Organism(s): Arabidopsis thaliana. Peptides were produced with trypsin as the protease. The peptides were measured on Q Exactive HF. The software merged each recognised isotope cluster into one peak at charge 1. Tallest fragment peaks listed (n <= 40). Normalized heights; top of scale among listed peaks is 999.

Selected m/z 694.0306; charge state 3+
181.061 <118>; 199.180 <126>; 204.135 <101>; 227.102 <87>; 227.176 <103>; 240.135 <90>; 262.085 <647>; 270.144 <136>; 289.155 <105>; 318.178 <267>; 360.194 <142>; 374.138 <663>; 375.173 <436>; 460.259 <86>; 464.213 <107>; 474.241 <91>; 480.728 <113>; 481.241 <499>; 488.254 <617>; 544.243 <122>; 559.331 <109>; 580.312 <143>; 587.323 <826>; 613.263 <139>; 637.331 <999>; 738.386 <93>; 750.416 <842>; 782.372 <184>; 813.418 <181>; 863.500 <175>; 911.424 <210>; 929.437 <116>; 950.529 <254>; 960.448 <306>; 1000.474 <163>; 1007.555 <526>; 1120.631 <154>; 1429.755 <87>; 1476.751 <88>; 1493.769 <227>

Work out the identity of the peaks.
| m/z | ion |
|---|---|
| 204.135 | y2 +GK |
| 318.178 | y3 +N |
| 481.241 | y4 +Y |
| 580.312 | y5 +V |
| 637.331 | y6 +G |
| 750.416 | y7 +I |
| 863.500 | y8 +I |
| 950.529 | y9 +S |
| 1007.555 | y10 +G |
| 1120.631 | y11 +I |
| 1493.769 | y14 +PEM(ox) |
| 262.085 | b2 +NM(ox) |
| 375.173 | b3 +I |
| 488.254 | b4 +I |
| 587.323 | b5 +V |
| 813.418 | b7 +PE |
| 960.448 | b8 +M(ox) |
| 464.213 | y4-17 |
| 1476.751 | y14-17 |
| 738.386 | y14-18^2+ |
| 460.259 | a4 |
| 559.331 | a5 |
| 199.180 | internal II-28 |
| 227.102 | internal PE |
| 227.176 | internal II |
| 374.138 | internal PEM(ox) |
| 544.243 | internal PEM(ox)IG |

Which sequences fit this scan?
NM(ox)IIVPEM(ox)IGSIIGVYNGK
Confidence: 99%

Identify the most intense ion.
Ion y6 is the peak at m/z 637.331: the last 6 residues (GVYNGK), charge 1+.